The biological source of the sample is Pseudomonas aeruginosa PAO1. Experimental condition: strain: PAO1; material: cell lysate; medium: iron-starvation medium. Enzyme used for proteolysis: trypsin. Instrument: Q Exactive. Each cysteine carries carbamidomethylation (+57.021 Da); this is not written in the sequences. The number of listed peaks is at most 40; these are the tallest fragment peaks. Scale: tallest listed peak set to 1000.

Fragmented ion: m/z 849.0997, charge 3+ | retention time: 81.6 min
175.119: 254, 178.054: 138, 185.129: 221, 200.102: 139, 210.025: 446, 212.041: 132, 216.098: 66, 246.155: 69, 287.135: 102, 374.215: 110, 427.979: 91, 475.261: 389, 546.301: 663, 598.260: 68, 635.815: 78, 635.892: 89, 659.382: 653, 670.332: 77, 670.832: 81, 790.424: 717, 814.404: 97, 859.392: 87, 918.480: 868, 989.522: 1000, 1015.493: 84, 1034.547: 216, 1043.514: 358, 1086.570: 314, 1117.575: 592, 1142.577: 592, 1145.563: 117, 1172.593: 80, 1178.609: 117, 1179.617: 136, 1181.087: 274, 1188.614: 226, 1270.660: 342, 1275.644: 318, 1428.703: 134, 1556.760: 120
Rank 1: LAAGGATRTEDVQSAQAQMLATQAR (99%)
Error: +2.3 ppm
Explained intensity: 78%
Bond coverage: 16 of 24
Organism: Pseudomonas aeruginosa
Residues whose order the peaks leave open: L1-A2, G4-D11
Peak annotations: 989.522 (y9) | 918.480 (y8) | 790.424 (y7) | 546.301 (y5) | 659.382 (y6) | 1117.575 (y10) | 1142.577 (b12) | 475.261 (y4) | 1043.514 (b11) | 1275.644 (y12) | 1181.087 (y23 2+) | 175.119 (y1) | 1188.614 (y11) | 185.129 (b2) | 200.102 (int AQ) | 1428.703 (b15) | 1556.760 (b16) | 1145.563 (y22 2+) | 374.215 (y3) | 287.135 (int QSA) | 814.404 (b17 2+) | 670.832 (b14-NH3 2+) | 635.815 (b13 2+) | 670.332 (b14-H2O 2+) | 246.155 (y2) | 216.098 (int QS)